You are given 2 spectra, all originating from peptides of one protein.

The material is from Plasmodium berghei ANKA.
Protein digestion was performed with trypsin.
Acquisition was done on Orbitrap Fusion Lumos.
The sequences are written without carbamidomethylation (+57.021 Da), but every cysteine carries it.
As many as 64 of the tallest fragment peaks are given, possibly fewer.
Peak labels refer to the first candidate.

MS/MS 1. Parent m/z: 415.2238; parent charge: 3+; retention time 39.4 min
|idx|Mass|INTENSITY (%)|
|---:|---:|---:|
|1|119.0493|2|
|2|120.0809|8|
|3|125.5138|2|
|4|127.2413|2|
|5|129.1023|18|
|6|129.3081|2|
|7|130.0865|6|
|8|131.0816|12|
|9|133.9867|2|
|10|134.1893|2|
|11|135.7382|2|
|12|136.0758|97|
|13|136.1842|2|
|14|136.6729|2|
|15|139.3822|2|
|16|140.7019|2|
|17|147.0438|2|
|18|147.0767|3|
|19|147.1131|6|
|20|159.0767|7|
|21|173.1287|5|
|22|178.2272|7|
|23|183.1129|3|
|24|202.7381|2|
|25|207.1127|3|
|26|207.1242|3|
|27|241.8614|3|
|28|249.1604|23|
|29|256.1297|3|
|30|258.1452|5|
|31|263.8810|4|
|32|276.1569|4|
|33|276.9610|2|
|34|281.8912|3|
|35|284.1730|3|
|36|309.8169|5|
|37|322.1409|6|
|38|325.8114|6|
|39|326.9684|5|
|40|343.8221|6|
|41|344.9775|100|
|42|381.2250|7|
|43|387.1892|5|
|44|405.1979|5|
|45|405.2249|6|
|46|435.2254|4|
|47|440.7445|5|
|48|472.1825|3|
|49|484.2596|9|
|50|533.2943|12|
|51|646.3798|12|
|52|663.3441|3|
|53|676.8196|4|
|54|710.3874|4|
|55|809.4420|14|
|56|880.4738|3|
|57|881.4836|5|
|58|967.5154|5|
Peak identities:
- 129.1023: y1-18
- 130.0865: y1-17
- 131.0816: internal-SA-28
- 136.0758: Y immonium
- 147.1131: y1
- 159.0767: internal-SA
- 249.1604: a2
- 258.1452: y2-18
- 276.1569: y2
- 322.1409: internal-SAY
- 387.1892: y3-18
- 405.1979: y3
- 405.2249: y6(2+)
- 435.2254: b4
- 440.7445: y7(2+)
- 484.2596: y8(2+)
- 533.2943: y4
- 646.3798: y5
- 809.4420: y6
- 880.4738: y7
- 967.5154: y8
Peptide call: YISAYLKEEK
Conf.: 99%
Alternatives: none found

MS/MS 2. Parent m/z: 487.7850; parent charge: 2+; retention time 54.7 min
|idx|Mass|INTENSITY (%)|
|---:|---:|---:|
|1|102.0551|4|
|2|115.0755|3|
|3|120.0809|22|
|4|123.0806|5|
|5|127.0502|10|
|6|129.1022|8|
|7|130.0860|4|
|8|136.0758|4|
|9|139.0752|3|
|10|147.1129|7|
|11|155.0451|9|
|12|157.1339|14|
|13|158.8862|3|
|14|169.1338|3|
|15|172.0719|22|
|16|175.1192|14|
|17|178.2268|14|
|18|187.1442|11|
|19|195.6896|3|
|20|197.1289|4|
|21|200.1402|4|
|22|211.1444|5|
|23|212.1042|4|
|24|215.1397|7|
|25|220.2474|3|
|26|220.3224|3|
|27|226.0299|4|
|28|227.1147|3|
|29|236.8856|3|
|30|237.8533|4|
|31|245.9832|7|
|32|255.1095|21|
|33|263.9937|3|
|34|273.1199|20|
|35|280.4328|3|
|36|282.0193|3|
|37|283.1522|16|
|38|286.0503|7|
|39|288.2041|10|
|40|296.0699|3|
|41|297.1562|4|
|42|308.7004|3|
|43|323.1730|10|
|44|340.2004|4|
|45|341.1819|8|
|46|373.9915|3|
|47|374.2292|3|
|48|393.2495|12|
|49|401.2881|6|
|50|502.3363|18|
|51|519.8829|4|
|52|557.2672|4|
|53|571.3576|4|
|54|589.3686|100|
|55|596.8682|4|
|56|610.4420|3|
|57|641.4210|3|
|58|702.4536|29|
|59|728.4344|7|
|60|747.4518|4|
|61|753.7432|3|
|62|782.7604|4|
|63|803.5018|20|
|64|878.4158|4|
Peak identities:
- 155.0451: b2-17
- 172.0719: b2
- 175.1192: y1
- 187.1442: internal-TL-28
- 197.1289: internal-TL-18
- 215.1397: internal-TL
- 255.1095: b3-18
- 273.1199: b3
- 288.2041: y2
- 393.2495: y7-18(2+)
- 401.2881: y3
- 502.3363: y4
- 571.3576: y5-18
- 589.3686: y5
- 702.4536: y6
- 803.5018: y7
Peptide call: GNTLSTLLR
Conf.: 99%
Alternatives: none found

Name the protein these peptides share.
VPS13 domain-containing protein, putative (PBANKA_1359300, A0A509AQW2).